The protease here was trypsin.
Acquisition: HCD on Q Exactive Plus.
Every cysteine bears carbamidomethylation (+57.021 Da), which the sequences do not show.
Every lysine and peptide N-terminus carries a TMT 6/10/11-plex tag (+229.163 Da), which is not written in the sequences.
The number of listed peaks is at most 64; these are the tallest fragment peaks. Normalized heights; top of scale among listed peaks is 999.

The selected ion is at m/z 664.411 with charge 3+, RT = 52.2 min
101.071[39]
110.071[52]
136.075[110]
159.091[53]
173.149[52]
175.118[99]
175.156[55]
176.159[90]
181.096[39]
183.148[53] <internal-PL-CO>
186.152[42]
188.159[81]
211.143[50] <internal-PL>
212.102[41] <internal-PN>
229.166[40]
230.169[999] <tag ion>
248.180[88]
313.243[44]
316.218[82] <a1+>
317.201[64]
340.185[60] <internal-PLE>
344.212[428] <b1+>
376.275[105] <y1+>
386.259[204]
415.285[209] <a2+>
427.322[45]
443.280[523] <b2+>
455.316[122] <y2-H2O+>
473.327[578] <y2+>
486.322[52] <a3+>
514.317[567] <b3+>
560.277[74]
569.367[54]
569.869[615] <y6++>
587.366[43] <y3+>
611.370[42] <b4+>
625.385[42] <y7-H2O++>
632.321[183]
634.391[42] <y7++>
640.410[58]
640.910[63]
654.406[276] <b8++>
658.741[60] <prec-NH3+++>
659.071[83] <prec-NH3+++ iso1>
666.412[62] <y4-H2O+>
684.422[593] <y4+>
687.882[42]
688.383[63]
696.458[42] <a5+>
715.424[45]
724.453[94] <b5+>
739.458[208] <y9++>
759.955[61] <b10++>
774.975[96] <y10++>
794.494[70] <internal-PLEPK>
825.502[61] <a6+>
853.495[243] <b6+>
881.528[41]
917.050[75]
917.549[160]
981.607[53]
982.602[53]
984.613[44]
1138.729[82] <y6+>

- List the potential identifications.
  NVAPLEPKPNPK
Est. probability: 99%

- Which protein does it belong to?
  RAS protein activator like-3 (Rasal3, Q8C2K5), residues 118 to 129.

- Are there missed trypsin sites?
  It has none.

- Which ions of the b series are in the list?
  b1, b2, b3, b4, b5, b6, b8 and b10.

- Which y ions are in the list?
  y1, y2, y3, y4, y6, y7, y9 and y10.